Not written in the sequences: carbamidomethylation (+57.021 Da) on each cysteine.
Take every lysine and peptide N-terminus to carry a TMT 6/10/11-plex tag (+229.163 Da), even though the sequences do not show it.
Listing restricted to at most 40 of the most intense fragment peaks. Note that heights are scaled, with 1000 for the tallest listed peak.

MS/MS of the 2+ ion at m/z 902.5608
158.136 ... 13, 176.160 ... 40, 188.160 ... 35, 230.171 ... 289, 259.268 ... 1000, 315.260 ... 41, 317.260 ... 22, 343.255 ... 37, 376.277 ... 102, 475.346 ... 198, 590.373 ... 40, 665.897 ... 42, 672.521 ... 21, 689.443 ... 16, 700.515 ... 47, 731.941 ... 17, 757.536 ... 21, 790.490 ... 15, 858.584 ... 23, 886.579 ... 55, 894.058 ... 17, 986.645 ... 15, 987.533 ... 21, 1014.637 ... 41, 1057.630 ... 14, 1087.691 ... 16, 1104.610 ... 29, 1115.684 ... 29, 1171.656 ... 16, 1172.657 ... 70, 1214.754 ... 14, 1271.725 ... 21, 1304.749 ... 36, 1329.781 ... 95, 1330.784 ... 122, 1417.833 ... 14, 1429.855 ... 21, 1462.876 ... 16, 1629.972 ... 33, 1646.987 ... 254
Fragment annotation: 230.171 -> cleaved tag; 315.260 -> a1; 343.255 -> b1; 376.277 -> y1; 475.346 -> y2; 590.373 -> y3; 672.521 -> a2; 689.443 -> y4; 700.515 -> b2; 757.536 -> b3; 790.490 -> y5; 858.584 -> a4; 886.579 -> b4; 894.058 -> p-NH3^2; 986.645 -> a5; 1014.637 -> b5; 1087.691 -> a6; 1104.610 -> y8; 1115.684 -> b6; 1214.754 -> b7; 1329.781 -> b8; 1330.784 -> b8 13C
Match: IKGEQTVDVK (prob. 0.99)
Modified residues: only the fixed ones | Precursor mass error: -0.2 ppm | Share of listed intensity explained: 43% | Bonds covered: 9 of 9 | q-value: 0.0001 | From protein: Putative efflux system component YhbJ (yhbJ, O31593) | Position in protein: 88-97 | Organism: Bacillus subtilis | Measured neutral mass: 1803.107 Da

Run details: Sample source (organism): Bacillus subtilis PY79. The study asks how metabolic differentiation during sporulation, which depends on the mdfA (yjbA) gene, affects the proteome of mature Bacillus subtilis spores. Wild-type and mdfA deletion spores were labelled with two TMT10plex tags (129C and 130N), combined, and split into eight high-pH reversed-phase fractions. The sample: strain: PY79; material: mature spores; extract: high pH reversed-phase peptide fraction; fraction: 4. The proteins underwent trypsin digestion. Measurements were performed with Orbitrap Fusion as the instrument.